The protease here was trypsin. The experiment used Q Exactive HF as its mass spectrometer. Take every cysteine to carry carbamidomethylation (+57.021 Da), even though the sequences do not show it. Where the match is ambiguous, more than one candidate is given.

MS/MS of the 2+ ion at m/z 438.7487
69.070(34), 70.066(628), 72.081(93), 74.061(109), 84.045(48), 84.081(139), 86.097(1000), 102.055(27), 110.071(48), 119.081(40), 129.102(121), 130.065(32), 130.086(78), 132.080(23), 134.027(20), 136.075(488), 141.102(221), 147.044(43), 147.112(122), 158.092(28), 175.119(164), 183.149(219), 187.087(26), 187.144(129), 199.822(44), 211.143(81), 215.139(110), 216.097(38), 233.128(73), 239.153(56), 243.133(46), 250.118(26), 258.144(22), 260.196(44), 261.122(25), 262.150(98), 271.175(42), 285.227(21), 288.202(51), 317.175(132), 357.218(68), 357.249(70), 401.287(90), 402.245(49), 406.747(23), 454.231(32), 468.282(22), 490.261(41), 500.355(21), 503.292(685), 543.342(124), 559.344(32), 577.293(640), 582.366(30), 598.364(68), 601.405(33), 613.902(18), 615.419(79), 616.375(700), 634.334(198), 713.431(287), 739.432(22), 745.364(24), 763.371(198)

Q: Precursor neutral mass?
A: 875.483 Da. Working: subtract the proton mass 1.00728 from the m/z, then multiply by 2.

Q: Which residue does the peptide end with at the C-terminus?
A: Arginine (R)

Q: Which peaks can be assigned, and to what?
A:
175.119: y1
288.202: y2
402.245: y3
503.292: y4
616.375: y5
713.431: y6
357.218: y6 2+
261.122: b2
158.092: y1-NH3
271.175: y2-NH3
598.364: y5-H2O
233.128: a2
183.149: internal PL-CO
187.144: internal LT-CO
211.143: internal PL
215.139: internal LT
216.097: internal TN
70.066: immonium P
74.061: immonium T
86.097: immonium L/I
136.075: immonium Y

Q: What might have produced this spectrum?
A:
  YPLTNIR	0.99

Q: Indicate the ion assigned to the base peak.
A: The annotation at m/z 86.097 is immonium L/I, which stands for the immonium ion of leucine or isoleucine.

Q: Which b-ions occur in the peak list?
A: b2.

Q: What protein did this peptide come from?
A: Gynecophoral canal protein (A0A3Q0KVH0), residues 231 to 237.

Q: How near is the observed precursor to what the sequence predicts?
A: Computed m/z 438.7505, giving -4.2 ppm error.